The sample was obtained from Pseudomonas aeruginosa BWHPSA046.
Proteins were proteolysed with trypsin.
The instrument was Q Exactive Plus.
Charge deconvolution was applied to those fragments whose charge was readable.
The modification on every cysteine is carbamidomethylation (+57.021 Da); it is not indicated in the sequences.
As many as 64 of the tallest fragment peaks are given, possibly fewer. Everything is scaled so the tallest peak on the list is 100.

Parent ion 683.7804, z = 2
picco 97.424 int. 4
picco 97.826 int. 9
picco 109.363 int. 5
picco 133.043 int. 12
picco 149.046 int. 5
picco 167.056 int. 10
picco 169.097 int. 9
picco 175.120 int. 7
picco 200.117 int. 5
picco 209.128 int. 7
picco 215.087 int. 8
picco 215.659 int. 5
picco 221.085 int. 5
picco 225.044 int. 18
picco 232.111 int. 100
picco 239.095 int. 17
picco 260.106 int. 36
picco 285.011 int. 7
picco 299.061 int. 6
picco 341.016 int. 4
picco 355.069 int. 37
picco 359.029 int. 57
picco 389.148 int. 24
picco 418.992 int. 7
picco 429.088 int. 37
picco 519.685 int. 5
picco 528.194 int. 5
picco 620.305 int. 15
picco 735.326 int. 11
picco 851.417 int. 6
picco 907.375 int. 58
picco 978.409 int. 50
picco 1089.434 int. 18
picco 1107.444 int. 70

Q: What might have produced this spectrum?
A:
- CVEAGDDSEQTR (0.99)

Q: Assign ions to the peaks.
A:
175.120,y1
620.305,y5
735.326,y6
907.375,y8
978.409,y9
1107.444,y10
260.106,b2
389.148,b3
1089.434,y10-H2O
133.043,a1
232.111,a2

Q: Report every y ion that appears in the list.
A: y1, y5, y6, y8, y9 and y10.

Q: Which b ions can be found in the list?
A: b2 and b3.

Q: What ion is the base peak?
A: The peak at m/z 232.111 is a2: the first 2 residues (CV), charge 1+, minus CO.

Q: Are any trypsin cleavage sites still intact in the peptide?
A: None were missed.